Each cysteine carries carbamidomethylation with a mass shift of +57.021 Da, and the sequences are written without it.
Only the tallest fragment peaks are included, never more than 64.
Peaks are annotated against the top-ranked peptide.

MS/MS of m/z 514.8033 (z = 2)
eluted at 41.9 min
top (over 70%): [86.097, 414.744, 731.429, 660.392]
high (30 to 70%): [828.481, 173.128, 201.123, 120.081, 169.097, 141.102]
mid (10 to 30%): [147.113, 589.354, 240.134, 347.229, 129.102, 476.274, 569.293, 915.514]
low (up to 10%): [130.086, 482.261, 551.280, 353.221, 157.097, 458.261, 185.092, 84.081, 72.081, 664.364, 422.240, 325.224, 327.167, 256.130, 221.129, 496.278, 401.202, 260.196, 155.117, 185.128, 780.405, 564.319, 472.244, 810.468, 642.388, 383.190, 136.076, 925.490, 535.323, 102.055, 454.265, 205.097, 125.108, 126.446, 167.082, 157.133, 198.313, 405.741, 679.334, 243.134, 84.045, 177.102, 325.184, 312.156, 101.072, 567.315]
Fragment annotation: 147.113: y1 +K | 260.196: y2 +I | 347.229: y3 +S | 476.274: y4 +E | 589.354: y5 +L | 660.392: y6 +A | 731.429: y7 +A | 828.481: y8 +P | 414.744: y8++ | 915.514: y9 +S | 458.261: y9++ | 201.123: b2 +IS | 129.102: y1-H2O | 130.086: y1-NH3 | 810.468: y8-H2O | 405.741: y8-H2O++ | 422.240: b5-H2O | 535.323: b6-H2O | 664.364: b7-H2O | 173.128: a2 | 141.102: internal PA-CO | 157.097: internal SP-CO | 157.133: internal AL-CO | 167.082: internal SP-H2O | 169.097: internal PA | 185.092: internal SP | 185.128: internal AL | 240.134: internal PAA | 243.134: internal LE | 256.130: internal SPA | 327.167: internal SPAA | 353.221: internal PAAL | 401.202: internal ALES | 482.261: internal PAALE | 569.293: internal PAALES | 84.045: E-H2O immonium | 84.081: K-NH3 immonium | 86.097: L/I immonium | 102.055: E immonium
Match: ISPAALESIK
P(correct): 99%
Modified residues: none; Molecular formula: C46H81N11O15; Calculated monoisotopic mass: 1027.5914 Da; Explained intensity: 89%; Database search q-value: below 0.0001; Measured neutral mass: 1027.592 Da; Residues whose order the peaks leave open: none

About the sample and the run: In terms of species, the sample is from Sordaria macrospora. Conditions of this sample: strain: R19027 (wild type); genotype: wild type; genome: PRJNA391581; material: mycelium; time: 7 days; medium: BMM liquid medium; method: trypsin digestion, pH 8. Protease used: trypsin.